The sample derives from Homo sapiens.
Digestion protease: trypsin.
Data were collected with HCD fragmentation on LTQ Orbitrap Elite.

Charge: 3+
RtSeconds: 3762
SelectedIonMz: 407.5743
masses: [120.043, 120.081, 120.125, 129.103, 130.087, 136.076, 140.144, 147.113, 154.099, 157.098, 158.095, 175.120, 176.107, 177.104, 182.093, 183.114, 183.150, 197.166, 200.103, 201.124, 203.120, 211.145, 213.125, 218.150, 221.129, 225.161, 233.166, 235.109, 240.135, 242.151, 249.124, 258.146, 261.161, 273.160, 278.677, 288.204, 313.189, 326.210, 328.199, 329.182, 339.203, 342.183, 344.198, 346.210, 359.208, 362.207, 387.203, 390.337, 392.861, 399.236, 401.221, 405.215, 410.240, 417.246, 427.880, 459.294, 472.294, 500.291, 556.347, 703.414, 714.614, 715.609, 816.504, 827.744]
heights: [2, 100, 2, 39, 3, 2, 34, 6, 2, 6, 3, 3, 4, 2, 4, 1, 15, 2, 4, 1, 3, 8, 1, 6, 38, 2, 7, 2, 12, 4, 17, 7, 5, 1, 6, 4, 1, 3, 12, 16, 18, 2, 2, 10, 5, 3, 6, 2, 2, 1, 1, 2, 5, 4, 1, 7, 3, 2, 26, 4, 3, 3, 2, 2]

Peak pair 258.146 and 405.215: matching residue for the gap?
The gap amounts to 147.069; the matching residue is phenylalanine (F) at residue mass 147.068.

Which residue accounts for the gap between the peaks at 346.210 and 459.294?
They sit 113.084 apart, and that matches leucine or isoleucine (L/I) (residue mass 113.084).

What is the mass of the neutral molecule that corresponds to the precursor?
The value is 1219.701 Da, the product of (m/z − 1.00728) and 3.

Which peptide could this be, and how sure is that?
{"GVTFLFPIQAK": "confident, 99%"}

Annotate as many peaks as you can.
| m/z | ion |
|---|---|
| 147.113 | y1 |
| 218.150 | y2 |
| 346.210 | y3 |
| 459.294 | y4 |
| 556.347 | y5 |
| 278.677 | y5 2+ |
| 703.414 | y6 |
| 816.504 | y7 |
| 157.098 | b2 |
| 258.146 | b3 |
| 405.215 | b4 |
| 130.087 | y1-NH3 |
| 201.124 | y2-NH3 |
| 328.199 | y3-H2O |
| 329.182 | y3-NH3 |
| 240.135 | b3-H2O |
| 387.203 | b4-H2O |
| 500.291 | b5-H2O |
| 129.103 | a2 |
| 183.150 | internal PI-CO |
| 200.103 | internal QA |
| 211.145 | internal PI |
| 221.129 | internal TF-CO |
| 233.166 | internal FL-CO |
| 242.151 | internal IQ |
| 249.124 | internal TF |
| 261.161 | internal FL |
| 313.189 | internal IQA |
| 339.203 | internal PIQ |
| 344.198 | internal TFL-H2O |
| 362.207 | internal TFL |
| 410.240 | internal PIQA |
| 120.081 | immonium F |

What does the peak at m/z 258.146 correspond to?
m/z 258.146 is labelled b3, which refers to the first 3 residues (GVT), charge 1+.

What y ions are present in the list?
y1, y2, y3, y4, y5, y6 and y7.

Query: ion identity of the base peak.
m/z 120.081 is identified as immonium F, representing the immonium ion of phenylalanine.

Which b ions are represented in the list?
b2, b3 and b4.